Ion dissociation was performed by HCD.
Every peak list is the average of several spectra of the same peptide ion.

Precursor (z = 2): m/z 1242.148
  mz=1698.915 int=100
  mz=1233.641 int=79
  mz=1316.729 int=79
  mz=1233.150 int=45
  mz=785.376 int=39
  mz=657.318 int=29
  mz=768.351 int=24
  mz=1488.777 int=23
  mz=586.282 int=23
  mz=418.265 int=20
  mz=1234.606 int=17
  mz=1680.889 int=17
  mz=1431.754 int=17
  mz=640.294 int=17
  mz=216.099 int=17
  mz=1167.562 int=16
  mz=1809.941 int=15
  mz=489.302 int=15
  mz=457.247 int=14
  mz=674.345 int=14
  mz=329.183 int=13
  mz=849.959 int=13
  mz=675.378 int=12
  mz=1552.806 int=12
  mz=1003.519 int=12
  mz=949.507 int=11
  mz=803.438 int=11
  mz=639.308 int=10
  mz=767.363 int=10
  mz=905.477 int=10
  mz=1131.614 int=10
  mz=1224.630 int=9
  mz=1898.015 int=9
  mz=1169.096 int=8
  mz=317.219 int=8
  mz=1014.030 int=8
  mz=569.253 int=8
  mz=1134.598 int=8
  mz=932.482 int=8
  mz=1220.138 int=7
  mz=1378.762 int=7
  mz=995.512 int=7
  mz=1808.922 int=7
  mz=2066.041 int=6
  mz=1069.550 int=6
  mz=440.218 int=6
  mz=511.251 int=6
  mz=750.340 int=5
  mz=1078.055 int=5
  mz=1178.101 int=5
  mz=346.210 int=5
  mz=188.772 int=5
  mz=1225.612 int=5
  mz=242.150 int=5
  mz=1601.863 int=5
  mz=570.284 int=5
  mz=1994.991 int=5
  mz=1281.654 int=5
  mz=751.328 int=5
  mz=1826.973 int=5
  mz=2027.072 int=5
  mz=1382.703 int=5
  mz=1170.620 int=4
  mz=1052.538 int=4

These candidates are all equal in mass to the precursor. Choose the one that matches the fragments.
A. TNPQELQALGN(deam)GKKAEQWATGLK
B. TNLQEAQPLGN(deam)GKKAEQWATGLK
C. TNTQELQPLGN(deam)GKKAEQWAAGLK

Option B.

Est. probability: 99%
Ion assignments: 216.099 -> b2, 242.150 -> internal LQ, 317.219 -> y3, 329.183 -> b3, 418.265 -> y4, 440.218 -> b4-17, 489.302 -> y5, 569.253 -> b5-17, 586.282 -> b5, 639.308 -> b6-18, 640.294 -> b6-17, 657.318 -> b6, 675.378 -> y6, 767.363 -> b7-18, 768.351 -> b7-17, 785.376 -> b7, 803.438 -> y7, 849.959 -> y16^2, 905.477 -> y17-17^2, 932.482 -> y8, 949.507 -> y18^2, 995.512 -> b9, 1003.519 -> y9, 1014.030 -> y19^2, 1052.538 -> b10, 1069.550 -> y20-17^2, 1078.055 -> y20^2, 1131.614 -> y10, 1134.598 -> y21^2, 1167.562 -> b11, 1169.096 -> b22^2, 1233.150 -> parent-18^2, 1233.641 -> parent-17^2, 1316.729 -> y12, 1431.754 -> y13, 1488.777 -> y14, 1601.863 -> y15, 1698.915 -> y16, 1808.922 -> b17, 1809.941 -> y17-17, 1826.973 -> y17, 1898.015 -> y18, 1994.991 -> b18, 2027.072 -> y19, 2066.041 -> b19